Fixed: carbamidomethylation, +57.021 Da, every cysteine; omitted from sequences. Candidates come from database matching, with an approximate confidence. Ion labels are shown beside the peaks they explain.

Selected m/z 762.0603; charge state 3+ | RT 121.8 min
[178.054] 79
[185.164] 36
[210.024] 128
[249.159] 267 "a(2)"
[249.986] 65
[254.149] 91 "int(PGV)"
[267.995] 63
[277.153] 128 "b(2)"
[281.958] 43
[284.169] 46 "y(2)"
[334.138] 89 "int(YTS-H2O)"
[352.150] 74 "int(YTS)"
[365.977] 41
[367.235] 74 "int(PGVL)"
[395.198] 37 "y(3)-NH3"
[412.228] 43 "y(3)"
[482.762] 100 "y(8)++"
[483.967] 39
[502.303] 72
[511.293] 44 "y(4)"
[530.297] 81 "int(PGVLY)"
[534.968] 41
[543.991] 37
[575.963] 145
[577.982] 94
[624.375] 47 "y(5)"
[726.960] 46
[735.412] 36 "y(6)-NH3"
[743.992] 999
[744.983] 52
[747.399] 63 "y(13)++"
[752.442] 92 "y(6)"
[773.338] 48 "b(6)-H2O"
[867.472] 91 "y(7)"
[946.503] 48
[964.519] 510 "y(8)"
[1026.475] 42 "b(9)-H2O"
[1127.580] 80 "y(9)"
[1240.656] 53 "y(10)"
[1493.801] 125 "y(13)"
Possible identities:
  LYTSYYPGVLYPN[Deamidated]QLVQHK [98%]
Formula: C109H158N24O30
Calculated mass: 2283.1576 Da
Precursor mass error: +0.7 ppm
Bond coverage: 11 of 18
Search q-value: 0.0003
Order taken from the database: L1-Y2, T3-Y6, P7-V9, H18-K19

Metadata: Species listed for the study: Leishmania tarentolae and Trypanosoma cruzi cruzi. The digesting enzyme was trypsin. Acquired on Q Exactive.